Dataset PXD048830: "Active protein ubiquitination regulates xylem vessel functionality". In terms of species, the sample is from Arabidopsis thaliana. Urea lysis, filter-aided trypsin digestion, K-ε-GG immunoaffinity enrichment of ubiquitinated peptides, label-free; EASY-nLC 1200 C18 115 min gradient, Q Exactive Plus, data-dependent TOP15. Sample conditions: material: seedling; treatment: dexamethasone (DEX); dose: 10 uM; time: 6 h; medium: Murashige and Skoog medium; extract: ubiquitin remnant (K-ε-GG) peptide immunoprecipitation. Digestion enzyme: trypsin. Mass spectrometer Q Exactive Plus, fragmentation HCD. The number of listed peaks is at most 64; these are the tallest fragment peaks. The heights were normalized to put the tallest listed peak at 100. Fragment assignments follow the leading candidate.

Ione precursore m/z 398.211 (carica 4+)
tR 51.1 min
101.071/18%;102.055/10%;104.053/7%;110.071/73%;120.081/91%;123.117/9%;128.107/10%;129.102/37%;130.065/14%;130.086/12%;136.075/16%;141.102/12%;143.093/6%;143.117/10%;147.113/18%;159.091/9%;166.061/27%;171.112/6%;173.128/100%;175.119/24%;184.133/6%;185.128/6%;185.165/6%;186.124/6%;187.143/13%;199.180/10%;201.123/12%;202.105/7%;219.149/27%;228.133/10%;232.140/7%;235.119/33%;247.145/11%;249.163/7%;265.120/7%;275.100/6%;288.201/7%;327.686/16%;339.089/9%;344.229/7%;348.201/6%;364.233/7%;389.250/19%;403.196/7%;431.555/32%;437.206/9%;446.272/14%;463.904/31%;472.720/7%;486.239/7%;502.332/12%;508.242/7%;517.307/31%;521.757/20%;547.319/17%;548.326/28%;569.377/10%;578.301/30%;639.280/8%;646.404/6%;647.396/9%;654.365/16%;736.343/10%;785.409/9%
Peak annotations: M immonium 104.053, H immonium 110.071, internal AV-CO 143.117, internal AV 171.112, a2 173.128, y1 175.119, internal LA 185.128, b2 201.123, internal PH 235.119, y6(2+) 327.686, internal PHL 348.201, y12(3+) 431.555, y4 446.272, y13(3+) 463.904, y9(2+) 486.239, y5 517.307, y10(2+) 521.757, b5 548.326, y11(2+) 578.301, y6 654.365, y7 785.409
Suggested sequence: TVPHLADAMHAAVTR 99%
Matched intensity: 47% | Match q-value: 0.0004 | Neutral mass: 1588.815 Da | Stretches of unproven order: T1-V2, D7-A8, A12-T14